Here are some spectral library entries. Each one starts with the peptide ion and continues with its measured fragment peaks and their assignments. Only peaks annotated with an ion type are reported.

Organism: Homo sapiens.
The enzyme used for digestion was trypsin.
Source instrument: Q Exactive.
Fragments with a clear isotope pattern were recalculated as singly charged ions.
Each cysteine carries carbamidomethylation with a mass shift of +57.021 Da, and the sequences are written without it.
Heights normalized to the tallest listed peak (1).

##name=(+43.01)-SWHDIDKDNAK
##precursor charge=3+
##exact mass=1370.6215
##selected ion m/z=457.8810
103.050[0.136] (a1)
110.071[0.862] (Imm-H)
129.102[1.000] (y1-H2O)
130.086[0.389] (y1-NH3)
131.045[0.108] (b1)
147.112[0.436] (y1)
159.091[0.576] (Imm-W)
186.087[0.039] (internal-NA)
200.139[0.044] (y2-H2O)
201.123[0.185] (y2-NH3)
218.149[0.103] (y2)
230.076[0.035] (internal-DN)
253.092[0.344] (internal-HD)
279.646[0.076] (y5-NH3(2+))
288.161[0.083] (y5(2+))
315.164[0.036] (y3-NH3)
324.145[0.112] (internal-WH)
332.193[0.132] (y3)
352.509[0.041] (y9(3+))
366.177[0.072] (internal-HDI)
439.171[0.036] (internal-WHD)
447.220[0.356] (y4)
481.203[0.166] (internal-HDID)
519.750[0.120] (y9-NH3(2+))
569.213[0.084] (b4)
575.311[0.249] (y5)
690.340[0.259] (y6)
803.418[0.108] (y7)
918.452[0.225] (y8)
1055.512[0.729] (y9)
END
Probability: 85%

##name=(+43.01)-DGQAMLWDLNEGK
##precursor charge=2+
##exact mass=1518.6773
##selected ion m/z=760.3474
101.071[0.054] (Imm-Q)
129.102[0.079] (y1-H2O)
147.112[0.064] (y1)
159.039[0.197] (b1)
159.090[0.069] (Imm-W)
186.086[0.260] (internal-GQ)
204.133[0.125] (y2)
216.061[0.113] (b2)
244.091[0.096] (internal-NE)
283.104[0.108] (internal-NEG-H2O)
301.114[0.084] (internal-NEG)
315.166[0.096] (y3-H2O)
326.107[0.269] (b3-H2O)
344.117[0.495] (b3)
397.148[0.071] (b4-H2O)
415.154[1.000] (b4)
415.198[0.056] (internal-LWD)
447.217[0.309] (y4)
560.300[0.200] (y5)
675.327[0.352] (y6)
861.398[0.364] (y7)
974.491[0.288] (y8)
1105.531[0.324] (y9)
1176.577[0.164] (y10)
END
Probability: 85%

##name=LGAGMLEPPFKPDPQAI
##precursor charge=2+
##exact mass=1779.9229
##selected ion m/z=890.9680
104.053[0.025] (Imm-M)
120.080[0.024] (Imm-F)
171.112[0.041] (b2)
186.087[0.022] (internal-GAG)
189.069[0.018] (internal-GM)
226.118[0.123] (internal-PQ)
243.132[0.040] (internal-LE)
245.129[0.058] (internal-ML)
260.105[0.044] (internal-AGM)
276.169[0.042] (internal-FK)
297.153[0.050] (internal-PQA)
299.170[0.040] (b4)
302.151[0.018] (internal-GML)
317.127[0.100] (internal-GAGM)
340.182[0.018] (internal-LEP)
342.182[0.021] (internal-PPF)
373.223[0.082] (internal-PFK)
402.218[0.077] (a5)
428.249[0.167] (y4)
430.207[0.128] (b5)
470.274[0.320] (internal-PPFK)
509.234[0.044] (internal-PDPQA)
525.288[0.022] (b6-H2O)
555.303[0.037] (y10(2+))
585.302[0.043] (internal-PFKPD)
640.325[0.132] (y6)
654.323[0.058] (b7-H2O)
682.353[0.519] (internal-PPFKPD)
768.421[0.078] (y7)
1012.541[0.060] (y9)
1109.594[1.000] (y10)
1220.630[0.061] (b12-H2O)
1351.708[0.020] (y12)
END
Probability: 99%